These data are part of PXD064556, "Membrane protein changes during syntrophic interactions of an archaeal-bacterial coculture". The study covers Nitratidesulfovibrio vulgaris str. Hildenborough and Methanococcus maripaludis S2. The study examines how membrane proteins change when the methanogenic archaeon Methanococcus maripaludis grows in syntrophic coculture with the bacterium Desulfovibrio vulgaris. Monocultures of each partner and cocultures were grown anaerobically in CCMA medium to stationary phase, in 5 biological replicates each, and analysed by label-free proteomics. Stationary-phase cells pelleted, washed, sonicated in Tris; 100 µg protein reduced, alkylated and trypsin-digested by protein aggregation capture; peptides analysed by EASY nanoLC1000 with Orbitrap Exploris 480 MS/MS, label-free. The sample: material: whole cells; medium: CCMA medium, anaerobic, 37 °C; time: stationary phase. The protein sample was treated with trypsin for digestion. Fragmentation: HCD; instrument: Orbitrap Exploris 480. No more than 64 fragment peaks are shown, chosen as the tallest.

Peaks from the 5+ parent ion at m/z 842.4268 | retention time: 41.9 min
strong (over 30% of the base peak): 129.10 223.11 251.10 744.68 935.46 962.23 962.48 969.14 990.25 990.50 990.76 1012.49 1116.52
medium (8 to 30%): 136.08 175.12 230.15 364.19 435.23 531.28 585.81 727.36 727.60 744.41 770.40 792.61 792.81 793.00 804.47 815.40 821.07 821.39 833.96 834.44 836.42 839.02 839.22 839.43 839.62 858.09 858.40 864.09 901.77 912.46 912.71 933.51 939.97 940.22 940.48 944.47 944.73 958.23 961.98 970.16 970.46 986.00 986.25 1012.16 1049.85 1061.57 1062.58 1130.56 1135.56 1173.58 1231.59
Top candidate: SYLAQKIEQLETTLETKPMSMDQEKDMIREIESHR
How sure: 0.90
Precursor mass error: +8.9 ppm; Matched intensity: 50%; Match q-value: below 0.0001; Taxon: Methanococcus maripaludis; Precursor neutral mass: 4207.098 Da; Order not fixed by the main ion series: S1-Y2, Q5-I7, T16-K17, P18-D26, M27-H34
Peak identities: 223.11 [a2] | 1116.52 [y18++] | 251.10 [b2] | 1012.49 [y25+++ M+1] | 969.14 [y24+++] | 935.46 [y23+++] | 744.68 [y18+++] | 839.22 [p-NH3^5 M+1] | 901.77 [y22+++] | 364.19 [b3] | 1012.16 [y25+++] | 864.09 [y21+++] | 1061.57 [b9] | 839.02 [p-NH3^5] | 839.43 [p-NH3^5 M+2] | 839.62 [p-NH3^5 M+3] | 821.07 [y20+++] | 175.12 [y1] | 585.81 [y9++] | 933.51 [b8] | 435.23 [b4] | 1135.56 [y28+++] | 1049.85 [y26+++] | 230.15 [int TK] | 531.28 [b9++] | 744.41 [b13-H2O++] | 136.08 [imm(Y)] | 804.47 [b7]